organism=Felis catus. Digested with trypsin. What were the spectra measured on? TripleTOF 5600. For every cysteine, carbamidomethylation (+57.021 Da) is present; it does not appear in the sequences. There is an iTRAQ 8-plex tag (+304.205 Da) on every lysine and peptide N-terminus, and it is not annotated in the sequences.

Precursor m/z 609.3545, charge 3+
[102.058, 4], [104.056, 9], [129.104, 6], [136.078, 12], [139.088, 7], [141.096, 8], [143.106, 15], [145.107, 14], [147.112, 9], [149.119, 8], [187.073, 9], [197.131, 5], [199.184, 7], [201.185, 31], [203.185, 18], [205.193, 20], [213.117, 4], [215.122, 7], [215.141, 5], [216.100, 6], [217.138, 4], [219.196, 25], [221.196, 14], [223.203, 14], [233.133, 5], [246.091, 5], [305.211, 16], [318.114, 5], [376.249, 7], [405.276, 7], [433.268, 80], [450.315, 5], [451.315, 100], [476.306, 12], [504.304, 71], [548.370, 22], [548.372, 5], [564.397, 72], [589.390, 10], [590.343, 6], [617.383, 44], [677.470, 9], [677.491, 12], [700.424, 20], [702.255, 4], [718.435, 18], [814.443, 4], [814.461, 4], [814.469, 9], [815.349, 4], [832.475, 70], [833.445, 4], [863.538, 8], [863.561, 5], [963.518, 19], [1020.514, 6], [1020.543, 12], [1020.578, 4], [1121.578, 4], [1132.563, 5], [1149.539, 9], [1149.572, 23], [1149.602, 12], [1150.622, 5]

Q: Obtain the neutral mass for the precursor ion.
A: Neutral mass = 3 × (m/z − 1.00728) = 1825.042 Da.

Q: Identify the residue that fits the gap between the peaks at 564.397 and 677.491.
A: gap=113.094; residue=leucine or isoleucine (L/I); residue mass=113.084

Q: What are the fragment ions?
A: {"y1+": 451.315, "b1+": 433.268, "y2+": 564.397, "b2+": 504.304, "b5+": 832.475, "b3+": 617.383, "b4-H2O+": 700.424, "b6+": 963.518, "b4+": 718.435, "intact tag": 305.211, "b7+": 1020.543, "b8+": 1149.602, "y3+": 677.491, "a2+": 476.306, "a3+": 589.390, "b5-H2O+": 814.469, "a1+": 405.276, "y5+": 863.561, "b8-NH3+": 1132.563, "int(NM)": 246.091, "a8+": 1121.578}

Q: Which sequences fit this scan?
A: QALTNMGEILK
P(correct): 99%
Other candidates: none found

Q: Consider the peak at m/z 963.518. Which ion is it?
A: m/z 963.518 is b6+: the first 6 residues (QALTNM), charge 1+.

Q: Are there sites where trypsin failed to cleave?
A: None.

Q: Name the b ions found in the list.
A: b1, b2, b3, b4, b5, b6, b7 and b8.

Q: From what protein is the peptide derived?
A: 2-iminobutanoate/2-iminopropanoate deaminase (A0ABI7YKF6), residues 221 to 231.